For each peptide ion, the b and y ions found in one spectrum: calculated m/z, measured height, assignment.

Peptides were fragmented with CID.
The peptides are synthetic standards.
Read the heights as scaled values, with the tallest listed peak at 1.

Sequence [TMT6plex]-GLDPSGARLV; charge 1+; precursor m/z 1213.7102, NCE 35
```text
515.330 0.030 y5
699.387 1.000 b5
983.547 0.020 b8
1096.631 0.020 b9
```

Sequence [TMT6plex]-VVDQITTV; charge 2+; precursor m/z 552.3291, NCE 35
```text
219.134 0.933 y2
320.182 0.267 y3
428.307 0.133 b2
433.266 0.067 y4
671.393 0.333 b4
676.351 0.067 y6
784.477 0.800 b5
885.524 1.000 b6
```

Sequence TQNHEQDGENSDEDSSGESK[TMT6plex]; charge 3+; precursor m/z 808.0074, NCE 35
```text
230.114 0.010 b2
344.156 0.030 b3
368.706 0.020 y5^2
369.662 0.010 b6^2
376.276 0.250 y1
463.308 0.910 y2
481.215 0.020 b4
577.229 0.080 b10^2
592.350 0.500 y3
610.258 0.070 b5
620.745 0.060 b11^2
635.286 0.030 y10^2
649.372 1.000 y4
678.258 0.260 b12^2
692.307 0.200 y11^2
736.404 0.580 y5
738.317 0.270 b6
742.780 0.190 b13^2
756.829 0.170 y12^2
785.339 0.200 y13^2
800.293 0.120 b14^2
823.436 0.430 y6
842.853 0.060 y14^2
843.809 0.250 b15^2
853.344 0.240 b7
887.325 0.340 b16^2
906.882 0.340 y15^2
910.365 0.060 b8
915.836 0.100 b17^2
938.463 0.260 y7
971.403 0.340 y16^2
980.357 0.660 b18^2
1023.873 0.230 b19^2
1039.408 0.160 b9
1039.933 0.150 y17^2
1067.505 0.100 y8
1096.954 0.080 y18^2
1153.450 0.130 b10
1182.532 0.030 y9
1240.483 0.060 b11
1269.564 0.020 y10
1599.579 0.010 b14
```

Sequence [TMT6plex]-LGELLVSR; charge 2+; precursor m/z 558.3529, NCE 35
```text
175.119 0.160 y1
262.151 0.060 y2
343.254 0.220 b1
361.219 0.050 y3
400.276 0.080 b2
474.303 0.080 y4
529.318 0.630 b3
587.388 0.550 y5
642.402 0.530 b4
716.430 0.070 y6
755.486 1.000 b5
773.452 0.810 y7
854.555 0.630 b6
941.587 0.360 b7
```

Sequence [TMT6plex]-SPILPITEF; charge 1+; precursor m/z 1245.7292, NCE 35
```text
396.177 0.010 y3
509.261 0.010 y4
527.339 0.340 b3
606.313 0.190 y5
640.423 1.000 b4
719.397 0.070 y6
737.476 0.070 b5
832.482 0.010 y7
850.560 0.320 b6
929.534 0.220 y8
951.608 0.190 b7
1080.650 0.450 b8
```